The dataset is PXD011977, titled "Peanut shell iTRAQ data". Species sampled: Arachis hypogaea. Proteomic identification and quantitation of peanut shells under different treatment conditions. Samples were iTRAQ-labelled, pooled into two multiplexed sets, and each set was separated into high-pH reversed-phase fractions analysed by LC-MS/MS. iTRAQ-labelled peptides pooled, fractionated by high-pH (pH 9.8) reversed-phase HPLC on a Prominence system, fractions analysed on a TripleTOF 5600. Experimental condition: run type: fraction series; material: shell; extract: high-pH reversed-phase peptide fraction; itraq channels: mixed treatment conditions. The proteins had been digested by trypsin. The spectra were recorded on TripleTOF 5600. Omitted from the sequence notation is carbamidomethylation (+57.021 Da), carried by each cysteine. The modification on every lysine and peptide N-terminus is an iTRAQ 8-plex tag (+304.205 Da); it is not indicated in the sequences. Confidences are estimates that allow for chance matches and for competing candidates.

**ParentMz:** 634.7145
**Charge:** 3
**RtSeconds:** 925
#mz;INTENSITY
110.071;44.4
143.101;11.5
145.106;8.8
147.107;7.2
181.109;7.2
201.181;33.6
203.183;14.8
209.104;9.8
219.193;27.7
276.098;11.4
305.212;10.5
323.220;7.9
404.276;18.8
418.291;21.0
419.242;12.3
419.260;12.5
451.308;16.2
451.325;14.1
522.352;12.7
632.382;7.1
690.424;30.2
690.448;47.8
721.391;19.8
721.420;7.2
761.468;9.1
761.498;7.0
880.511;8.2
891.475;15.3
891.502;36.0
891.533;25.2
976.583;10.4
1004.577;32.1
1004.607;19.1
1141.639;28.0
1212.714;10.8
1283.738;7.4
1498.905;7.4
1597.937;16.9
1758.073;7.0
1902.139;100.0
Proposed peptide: LSSEIGIHAPAAK 99%
Modified residues: only the fixed ones | Formula: C71[13C]14H144N22[15N]2O24 | Monoisotopic mass: 1901.1196 Da | Mass error: +1.1 ppm | Share of listed intensity explained: 35% | Protein: Bet v I/Major latex protein domain-containing protein (Ahy_B08g090264, A0A444XZW0) | Protein positions: 7-19 | Measured neutral mass: 1901.122 Da | Stretches of unproven order: S2-E4, I5-G6, P10-A11
Assigned peaks:
y1+ +K: 451.325
y2+ +A: 522.352
y4+ +PA: 690.448
y5+ +A: 761.468
b1+ +L: 418.291
b4+ +SSE: 721.391
b6+ +IG: 891.502
b7+ +I: 1004.607
b8+ +H: 1141.639
imm H: 110.071
tag ion: 305.212